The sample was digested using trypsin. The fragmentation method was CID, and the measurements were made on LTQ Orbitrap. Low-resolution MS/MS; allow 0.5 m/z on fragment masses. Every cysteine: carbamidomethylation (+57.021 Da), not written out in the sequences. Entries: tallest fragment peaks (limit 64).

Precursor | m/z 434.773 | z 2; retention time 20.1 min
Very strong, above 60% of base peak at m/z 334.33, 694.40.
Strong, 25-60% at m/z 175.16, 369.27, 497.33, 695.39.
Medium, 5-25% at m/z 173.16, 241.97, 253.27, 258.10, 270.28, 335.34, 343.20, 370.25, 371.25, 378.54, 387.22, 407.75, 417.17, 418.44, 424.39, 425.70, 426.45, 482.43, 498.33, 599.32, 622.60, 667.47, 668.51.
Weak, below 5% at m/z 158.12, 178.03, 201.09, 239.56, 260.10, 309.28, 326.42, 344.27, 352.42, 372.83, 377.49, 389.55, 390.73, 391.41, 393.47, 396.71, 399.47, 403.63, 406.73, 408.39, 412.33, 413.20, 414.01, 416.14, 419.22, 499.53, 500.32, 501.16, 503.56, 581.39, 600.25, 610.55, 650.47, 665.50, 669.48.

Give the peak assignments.
694.40: b6, 175.16: y1, 369.27: b3, 695.39: b6 13C, 425.70: p-H2O²⁺, 599.32: y5, 482.43: b4, 387.22: y3, 253.27: b2-NH3, 270.28: b2, 600.25: y5 13C, 500.32: y4, 158.12: y1-NH3, 581.39: y5-H2O

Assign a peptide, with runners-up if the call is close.
IRVIPDR
Confidence: 0.98

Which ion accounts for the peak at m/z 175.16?
m/z 175.16 is y1: the last residue (R), charge 1+.

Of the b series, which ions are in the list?
b2, b3, b4 and b6.

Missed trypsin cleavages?
1, C-terminal to R2.